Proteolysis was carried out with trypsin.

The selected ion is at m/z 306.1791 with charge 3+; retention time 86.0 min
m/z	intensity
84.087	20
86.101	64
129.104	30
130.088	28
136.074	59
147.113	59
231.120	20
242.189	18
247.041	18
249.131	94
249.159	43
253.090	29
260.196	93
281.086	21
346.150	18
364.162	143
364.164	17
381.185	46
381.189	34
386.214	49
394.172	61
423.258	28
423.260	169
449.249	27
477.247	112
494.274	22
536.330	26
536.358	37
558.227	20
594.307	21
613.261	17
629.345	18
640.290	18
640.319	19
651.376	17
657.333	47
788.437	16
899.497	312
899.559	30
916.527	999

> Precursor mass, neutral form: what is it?
M = (m/z − 1.00728) × 3 = 915.515 Da.

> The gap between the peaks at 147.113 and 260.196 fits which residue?
Gap 113.083: leucine or isoleucine (L/I), residue mass 113.084.

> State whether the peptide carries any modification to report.
No modifications to list.

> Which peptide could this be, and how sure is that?
1) KHDLYIK [0.99]

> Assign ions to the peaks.
916.527 = parent+, 423.260 = y3+, 364.162 = b3-NH3+, 477.247 = b4-NH3+, 249.131 = b2-NH3+, 260.196 = y2+, 136.074 = immonium Y, 147.113 = y1+, 657.333 = b5+, 381.189 = b3+, 129.104 = y1-H2O+, 130.088 = y1-NH3+, 494.274 = b4+, 640.319 = b5-NH3+, 629.345 = a5+, 242.189 = y2-H2O+, 651.376 = y5+, 788.437 = y6+

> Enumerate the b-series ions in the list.
b3, b4 and b5.

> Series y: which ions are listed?
y1, y2, y3, y5 and y6.